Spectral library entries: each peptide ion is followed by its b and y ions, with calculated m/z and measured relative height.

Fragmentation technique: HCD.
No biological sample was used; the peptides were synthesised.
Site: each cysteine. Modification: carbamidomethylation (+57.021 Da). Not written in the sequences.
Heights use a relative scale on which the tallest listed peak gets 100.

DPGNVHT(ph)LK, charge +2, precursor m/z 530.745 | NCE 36
- 147.113[100] "y1"
- 213.087[85] "b2"
- 260.197[39] "y2"
- 270.108[33] "b3"
- 384.151[44] "b4"
- 441.211[9] "y3"
- 473.231[63] "y8++"
- 483.220[31] "b5"
- 578.270[25] "y4"
- 620.279[15] "b6"
- 677.338[11] "y5"
- 791.381[8] "y6"
- 848.403[37] "y7"

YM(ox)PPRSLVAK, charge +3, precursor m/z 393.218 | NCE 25
- 147.113[6] "y1"
- 218.150[4] "y2"
- 311.106[7] "b2"
- 385.748[3] "y7++"
- 434.274[100] "y8++"
- 507.792[11] "y9++"
- 770.488[3] "y7"

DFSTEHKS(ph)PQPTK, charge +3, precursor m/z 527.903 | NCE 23
- 147.113[2] "y1"
- 248.160[3] "y2"
- 263.103[16] "b2"
- 285.666[3] "y5++"
- 345.213[5] "y3"
- 350.135[3] "b3"
- 423.193[1] "b7++"
- 433.213[1] "y7++"
- 501.742[4] "y8++"
- 506.692[5] "b8++"
- 566.263[2] "y9++"
- 570.325[7] "y5"
- 616.787[9] "y10++"
- 619.248[3] "b10++"
- 660.303[100] "y11++"
- 718.298[3] "b12++"
- 733.837[2] "y12++"

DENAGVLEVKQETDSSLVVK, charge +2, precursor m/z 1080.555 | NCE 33
- 147.113[65] "y1"
- 245.077[24] "b2"
- 246.181[82] "y2"
- 345.250[47] "y3"
- 359.120[76] "b3"
- 430.157[59] "b4"
- 487.178[71] "b5"
- 586.247[76] "b6"
- 632.398[59] "y6"
- 699.331[24] "b7"
- 787.935[24] "y14++"
- 901.499[18] "y17++"
- 927.442[18] "b9"
- 958.520[24] "y18++"
- 977.515[47] "y9"
- 1105.573[53] "y10"
- 1233.668[100] "y11"
- 1332.737[47] "y12"
- 1574.864[41] "y14"